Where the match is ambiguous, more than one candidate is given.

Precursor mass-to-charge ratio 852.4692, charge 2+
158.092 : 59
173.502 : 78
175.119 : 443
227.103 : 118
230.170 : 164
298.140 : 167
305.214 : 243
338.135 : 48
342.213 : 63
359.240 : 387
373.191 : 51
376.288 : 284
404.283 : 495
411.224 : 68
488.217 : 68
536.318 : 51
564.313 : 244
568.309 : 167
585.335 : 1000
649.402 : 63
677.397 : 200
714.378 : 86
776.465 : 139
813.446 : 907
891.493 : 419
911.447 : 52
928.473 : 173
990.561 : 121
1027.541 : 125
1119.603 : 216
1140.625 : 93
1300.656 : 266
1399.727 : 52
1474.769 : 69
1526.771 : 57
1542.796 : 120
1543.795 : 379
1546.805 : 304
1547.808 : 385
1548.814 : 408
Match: (tmtpro)-VC(cam)LVDVEPEALR [almost certain, 99%]
Mods: a TMTpro tag on the N-terminus and carbamidomethylation on C2 | Formula: C68[13C]7H127N17[15N]2O23S | Calculated monoisotopic mass: 1702.9248 Da | Mass error: -0.6 ppm | Explained intensity: 77% | Cleavages seen: 9 of 11 | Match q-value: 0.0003 | Organism: Rattus norvegicus | Stretches of unproven order: P8-E9, A10-L11
Annotated peaks:
158.092 : 59 (y1-NH3+)
173.502 : 78 (unknown)
175.119 : 443 (y1+)
227.103 : 118 (int EP)
230.170 : 164 (unknown)
298.140 : 167 (int PEA)
305.214 : 243 (whole tag)
338.135 : 48 (unknown)
342.213 : 63 (y3-NH3+)
359.240 : 387 (y3+)
373.191 : 51 (int C(cam)LV)
376.288 : 284 (a1+)
404.283 : 495 (b1+)
411.224 : 68 (int PEAL)
488.217 : 68 (int C(cam)LVD)
536.318 : 51 (a2+)
564.313 : 244 (b2+)
568.309 : 167 (y5-NH3+)
585.335 : 1000 (y5+)
649.402 : 63 (a3+)
677.397 : 200 (b3+)
714.378 : 86 (y6+)
776.465 : 139 (b4+)
813.446 : 907 (y7+)
891.493 : 419 (b5+)
911.447 : 52 (y8-NH3+)
928.473 : 173 (y8+)
990.561 : 121 (b6+)
1027.541 : 125 (y9+)
1119.603 : 216 (b7+)
1140.625 : 93 (y10+)
1300.656 : 266 (y11+)
1399.727 : 52 (unknown)
1474.769 : 69 (unknown)
1526.771 : 57 (unknown)
1542.796 : 120 (unknown)
1543.795 : 379 (unknown)
1546.805 : 304 (unknown)
1547.808 : 385 (unknown)
1548.814 : 408 (unknown)

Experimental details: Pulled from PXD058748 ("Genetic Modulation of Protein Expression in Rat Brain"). The sample analysed here came from Rattus norvegicus. The peptides result from digestion with trypsin. Which instrument and fragmentation? Orbitrap Fusion and HCD.